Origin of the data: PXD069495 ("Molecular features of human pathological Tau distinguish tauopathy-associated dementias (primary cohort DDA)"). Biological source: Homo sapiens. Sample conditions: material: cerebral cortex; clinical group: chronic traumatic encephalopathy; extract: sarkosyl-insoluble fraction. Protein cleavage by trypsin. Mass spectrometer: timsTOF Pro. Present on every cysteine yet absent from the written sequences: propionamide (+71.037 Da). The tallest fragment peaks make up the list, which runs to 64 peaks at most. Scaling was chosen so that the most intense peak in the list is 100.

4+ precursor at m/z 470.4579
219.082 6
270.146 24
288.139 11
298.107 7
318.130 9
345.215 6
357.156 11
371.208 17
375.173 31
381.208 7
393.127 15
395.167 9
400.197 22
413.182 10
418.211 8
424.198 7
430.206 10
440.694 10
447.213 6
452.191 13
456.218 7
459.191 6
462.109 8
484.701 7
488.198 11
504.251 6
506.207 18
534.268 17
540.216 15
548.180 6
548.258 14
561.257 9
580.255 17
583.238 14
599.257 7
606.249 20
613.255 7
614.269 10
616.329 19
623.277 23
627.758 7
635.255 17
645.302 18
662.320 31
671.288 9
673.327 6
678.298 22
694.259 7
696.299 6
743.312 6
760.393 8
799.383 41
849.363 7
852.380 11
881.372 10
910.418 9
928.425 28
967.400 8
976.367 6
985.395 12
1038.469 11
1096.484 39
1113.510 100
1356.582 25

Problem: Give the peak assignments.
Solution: 371.208 y3; 534.268 y4; 662.320 y5; 799.383 y6; 400.197 y6++; 928.425 y7; 1113.510 y9; 288.139 b2; 375.173 b3; 506.207 b4; 635.255 b5; 645.302 y5-NH3; 910.418 y7-H2O; 1038.469 y8-H2O; 1096.484 y9-NH3; 548.258 y9-H2O++; 614.269 y10-NH3++; 1356.582 y11-NH3; 678.298 y11-H2O++; 357.156 b3-H2O; 488.198 b4-H2O; 219.082 SM internal; 393.127 CSM internal; 395.167 QEH internal; 452.191 GQEH internal

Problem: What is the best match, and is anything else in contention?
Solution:
* LCSMEMGQEHQYHSK, probability 0.99

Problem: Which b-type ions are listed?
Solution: b2, b3, b4 and b5.

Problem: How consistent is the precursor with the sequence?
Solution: m/z calculated: 470.4537. Resulting error: +8.8 ppm.